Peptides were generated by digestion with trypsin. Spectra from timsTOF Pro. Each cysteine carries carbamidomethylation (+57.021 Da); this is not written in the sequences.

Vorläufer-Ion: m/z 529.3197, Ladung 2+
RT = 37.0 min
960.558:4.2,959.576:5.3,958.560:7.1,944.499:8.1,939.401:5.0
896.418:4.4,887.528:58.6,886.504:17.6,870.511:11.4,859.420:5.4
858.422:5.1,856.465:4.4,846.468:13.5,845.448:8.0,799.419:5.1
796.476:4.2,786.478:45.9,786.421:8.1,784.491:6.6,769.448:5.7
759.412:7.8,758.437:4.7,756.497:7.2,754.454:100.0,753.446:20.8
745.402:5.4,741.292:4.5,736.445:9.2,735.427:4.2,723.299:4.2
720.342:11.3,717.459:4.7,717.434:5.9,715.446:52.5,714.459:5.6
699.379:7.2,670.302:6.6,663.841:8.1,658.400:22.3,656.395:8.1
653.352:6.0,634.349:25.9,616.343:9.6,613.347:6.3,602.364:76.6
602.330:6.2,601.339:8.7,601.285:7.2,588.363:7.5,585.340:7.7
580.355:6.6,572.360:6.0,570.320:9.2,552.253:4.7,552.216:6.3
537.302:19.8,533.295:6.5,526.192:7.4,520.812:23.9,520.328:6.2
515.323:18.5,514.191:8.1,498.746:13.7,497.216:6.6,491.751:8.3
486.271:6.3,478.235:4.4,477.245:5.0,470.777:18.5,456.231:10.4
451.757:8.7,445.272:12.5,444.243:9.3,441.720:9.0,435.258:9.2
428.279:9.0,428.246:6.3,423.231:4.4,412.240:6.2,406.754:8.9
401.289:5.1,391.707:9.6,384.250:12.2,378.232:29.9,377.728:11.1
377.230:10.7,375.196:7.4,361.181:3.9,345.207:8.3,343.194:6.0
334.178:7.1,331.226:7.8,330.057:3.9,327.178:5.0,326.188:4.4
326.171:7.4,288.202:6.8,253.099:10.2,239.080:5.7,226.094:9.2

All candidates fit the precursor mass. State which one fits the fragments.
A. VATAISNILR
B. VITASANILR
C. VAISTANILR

VATAISNILR, labeled A. b and y ions that find a matching peak: 9 for A, 4 for B and 5 for C.

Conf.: confident
Marked peaks:
mz,ion
288.202,y2
343.194,b4
401.289,y3
428.246,int. ISNI
435.258,y8-H2O^2
470.777,y9-H2O^2
515.323,y4
520.812,parent-NH3^2
585.340,y5-NH3
602.364,y5
715.446,y6
769.448,y7-NH3
786.478,y7
870.511,y8-NH3
887.528,y8
958.560,y9